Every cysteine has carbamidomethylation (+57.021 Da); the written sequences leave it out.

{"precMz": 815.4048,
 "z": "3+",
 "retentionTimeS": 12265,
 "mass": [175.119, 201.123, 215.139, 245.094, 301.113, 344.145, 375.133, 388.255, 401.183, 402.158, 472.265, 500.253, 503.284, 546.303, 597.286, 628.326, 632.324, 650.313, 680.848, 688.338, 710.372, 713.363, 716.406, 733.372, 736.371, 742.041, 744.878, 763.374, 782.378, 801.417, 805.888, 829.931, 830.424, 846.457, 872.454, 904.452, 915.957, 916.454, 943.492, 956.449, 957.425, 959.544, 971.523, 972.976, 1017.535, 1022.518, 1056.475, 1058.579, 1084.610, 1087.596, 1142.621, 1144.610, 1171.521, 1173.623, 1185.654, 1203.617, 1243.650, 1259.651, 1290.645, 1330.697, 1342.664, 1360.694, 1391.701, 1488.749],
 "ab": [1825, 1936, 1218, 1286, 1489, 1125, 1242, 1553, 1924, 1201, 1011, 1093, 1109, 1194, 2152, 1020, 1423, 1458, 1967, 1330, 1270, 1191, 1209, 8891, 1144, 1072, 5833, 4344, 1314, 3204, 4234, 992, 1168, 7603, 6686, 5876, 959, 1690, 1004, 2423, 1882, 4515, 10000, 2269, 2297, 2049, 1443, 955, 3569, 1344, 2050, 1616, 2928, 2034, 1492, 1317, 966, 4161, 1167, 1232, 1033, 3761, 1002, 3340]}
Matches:
#1 VGPM(+15.99)VNGDGLATSWVGHIVFTDR (confidence 35%)
Fragment assignments: 175.119 y1+; 401.183 b4+; 500.253 b5+; 736.371 y13-NH3++; 744.878 y13++; 763.374 y21+++; 782.378 y22+++; 801.417 y14++; 829.931 y15++; 904.452 b18++; 915.957 y17++; 916.454 y17++ iso1; 956.449 b10+; 972.976 y18++; 1022.518 y19++; 1488.749 y13+

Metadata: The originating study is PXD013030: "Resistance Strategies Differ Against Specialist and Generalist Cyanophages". Protein cleavage by trypsin. The mass spectrometer used was Q Exactive, with HCD as the fragmentation method.